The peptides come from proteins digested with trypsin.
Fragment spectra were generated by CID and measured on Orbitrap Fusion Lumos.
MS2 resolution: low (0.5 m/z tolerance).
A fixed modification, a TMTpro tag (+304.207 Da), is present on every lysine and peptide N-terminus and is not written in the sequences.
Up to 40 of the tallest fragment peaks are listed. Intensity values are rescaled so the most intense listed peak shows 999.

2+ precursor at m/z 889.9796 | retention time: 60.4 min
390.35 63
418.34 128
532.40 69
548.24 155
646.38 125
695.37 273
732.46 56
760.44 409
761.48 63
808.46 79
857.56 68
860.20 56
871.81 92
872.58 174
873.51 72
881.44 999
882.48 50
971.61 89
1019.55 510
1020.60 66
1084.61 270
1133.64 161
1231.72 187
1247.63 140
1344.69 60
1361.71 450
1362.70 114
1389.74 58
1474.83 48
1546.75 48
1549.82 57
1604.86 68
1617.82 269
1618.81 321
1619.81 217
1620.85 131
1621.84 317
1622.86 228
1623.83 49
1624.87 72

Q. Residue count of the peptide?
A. Length: 13 residues.

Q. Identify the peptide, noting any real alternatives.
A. LNNNPNIFGTQSR - 0.99

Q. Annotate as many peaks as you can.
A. 418.34: b1, 532.40: b2, 548.24: y5, 646.38: b3, 695.37: y6, 732.46: a4, 760.44: b4, 761.48: b4 iso1, 808.46: y7, 857.56: b5, 971.61: b6, 1019.55: y9, 1020.60: y9 iso1, 1084.61: b7, 1133.64: y10, 1231.72: b8, 1247.63: y11, 1344.69: y12-17, 1361.71: y12, 1362.70: y12 iso1, 1389.74: b10, 1604.86: b12

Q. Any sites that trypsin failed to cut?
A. No missed sites.

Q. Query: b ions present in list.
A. b1, b2, b3, b4, b5, b6, b7, b8, b10 and b12.

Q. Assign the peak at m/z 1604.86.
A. m/z 1604.86 is assigned as b12, that is, the first 12 residues (LNNNPNIFGTQS), charge 1+.

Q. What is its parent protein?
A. FI03862p (CG4806-RA, B5RJM2), residues 450 to 462 (other genes whose proteins hold it: 2).